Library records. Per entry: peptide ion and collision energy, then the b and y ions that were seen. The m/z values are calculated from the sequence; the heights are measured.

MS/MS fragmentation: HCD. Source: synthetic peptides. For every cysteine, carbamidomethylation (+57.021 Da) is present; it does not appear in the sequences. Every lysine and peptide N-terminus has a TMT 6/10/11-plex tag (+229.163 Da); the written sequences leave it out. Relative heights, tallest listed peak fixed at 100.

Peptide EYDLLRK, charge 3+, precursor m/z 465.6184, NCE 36
266.692 1 y2^2
323.234 2 y3^2
359.213 13 b1
376.276 30 y1
379.776 100 y4^2
437.290 2 y5^2
510.290 5 b6^2
518.821 14 y6^2
522.276 10 b2
532.377 1 y2
637.303 99 b3
750.387 26 b4
863.471 6 b5

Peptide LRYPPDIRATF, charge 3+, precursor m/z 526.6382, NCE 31
166.086 12 y1
250.181 33 b2^2
267.134 7 y2
331.713 14 b3^2
343.254 3 b1
380.239 5 b4^2
410.222 2 y7^2
428.766 1 b5^2
458.748 12 y8^2
486.279 100 b6^2
494.272 2 y4
499.355 5 b2
542.821 4 b7^2
607.356 72 y5
662.419 2 b3
722.383 8 y6
819.436 27 y7
916.489 22 y8
971.551 2 b6
1079.552 5 y9

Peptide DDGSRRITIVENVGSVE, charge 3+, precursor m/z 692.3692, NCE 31
148.060 100 y1
247.129 93 y2
334.161 7 y3
345.197 31 b1
391.182 10 y4
458.744 10 b6^2
460.224 72 b2
515.286 7 b7^2
622.351 10 b9^2
671.886 21 b10^2
736.415 38 y13^2
793.428 76 b12^2
808.442 62 y15^2
842.963 28 b13^2
865.955 14 y16^2
871.473 72 b14^2
914.989 97 b15^2
964.524 21 b16^2

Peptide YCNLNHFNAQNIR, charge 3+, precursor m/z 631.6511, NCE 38
175.119 36 y1
288.203 9 y2
393.234 26 b1
402.246 10 y3
500.260 12 y8^2
516.250 28 b6^2
530.305 14 y4
553.264 28 b2
589.784 7 b7^2
601.342 30 y5
646.806 11 b8^2
667.307 76 b3
682.324 11 b9^2
715.385 100 y6
746.354 3 b10^2
780.391 40 b4
803.375 2 b11^2
859.917 2 b12^2
862.453 82 y7
894.434 75 b5
999.512 16 y8
1031.493 3 b6
1113.555 7 y9

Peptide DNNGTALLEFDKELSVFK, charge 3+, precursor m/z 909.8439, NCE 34
345.197 28 b1
376.276 31 y1
459.240 8 b2
523.344 33 y2
573.283 11 b3
622.413 13 y3
630.304 8 b4
654.918 100 y7^2
709.445 26 y4
712.432 6 y8^2
731.352 12 b5
785.966 24 y9^2
802.389 20 b6
822.529 18 y5
850.487 8 y10^2
888.980 10 b12^2
907.029 9 y11^2
915.473 22 b7
951.571 9 y6
953.502 20 b13^2
963.571 4 y12^2
999.090 7 y13^2
1010.044 10 b14^2
1028.557 12 b8
1053.560 10 b15^2
1078.124 6 y15^2
1103.094 9 b16^2
1135.146 4 y16^2
1157.600 12 b9
1176.628 8 b17^2
1192.167 6 y17^2
1304.668 2 b10
1308.829 3 y7
1419.695 18 b11
1423.856 2 y8
1699.967 2 y10

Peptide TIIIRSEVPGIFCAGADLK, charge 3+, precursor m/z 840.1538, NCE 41
331.218 47 b1
376.276 90 y1
413.789 11 b5^2
444.302 70 b2
457.305 4 b6^2
489.360 84 y2
521.827 41 b7^2
557.386 100 b3
571.361 12 b8^2
604.387 23 y3
619.887 3 b9^2
648.398 31 b10^2
670.470 42 b4
675.424 11 y4
704.940 7 b11^2
732.445 31 y5
778.474 6 b12^2
803.482 22 y6
826.571 7 b5
963.513 12 y7
1042.646 29 b7
1110.582 8 y8
1141.714 8 b8
1295.788 14 b10
1377.740 4 y11
1408.873 4 b11

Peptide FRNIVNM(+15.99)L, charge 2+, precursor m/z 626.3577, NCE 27
279.137 31 y2
377.239 5 b1
380.737 6 b4^2
393.180 34 y3
430.271 14 b5^2
487.293 42 b6^2
492.249 4 y4
533.340 6 b2
560.810 100 b7^2
605.333 14 y5
647.383 4 b3
760.467 9 b4
859.535 25 b5
973.578 12 b6

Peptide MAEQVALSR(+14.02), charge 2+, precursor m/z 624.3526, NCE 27
189.135 100 y1
276.167 14 y2
361.211 79 b1
389.251 8 y3
432.248 30 b2
460.288 18 y4
559.356 11 y5
561.290 46 b3
687.415 30 y6
689.349 32 b4
788.417 25 b5
816.457 18 y7
859.455 38 b6
887.495 41 y8
972.539 24 b7
1059.571 29 b8

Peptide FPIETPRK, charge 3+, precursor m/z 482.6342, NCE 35
315.218 11 y3^2
365.742 48 y4^2
376.276 23 y1
377.239 66 b1
430.264 2 y5^2
474.291 7 b2
486.806 2 y6^2
535.332 100 y7^2
587.375 33 b3
629.430 2 y3
716.418 47 b4
730.477 3 y4
817.466 8 b5
859.520 4 y5
972.604 3 y6
1069.657 9 y7

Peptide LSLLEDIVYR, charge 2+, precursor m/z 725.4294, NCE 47
175.119 100 y1
338.182 24 y2
343.254 47 b1
430.286 58 b2
437.251 13 y3
543.370 56 b3
550.335 87 y4
656.454 30 b4
665.362 16 y5
785.497 14 b5
794.404 4 y6
900.524 81 b6
907.488 5 y7
1013.608 5 b7
1020.572 2 y8
1107.604 9 y9
1112.676 1 b8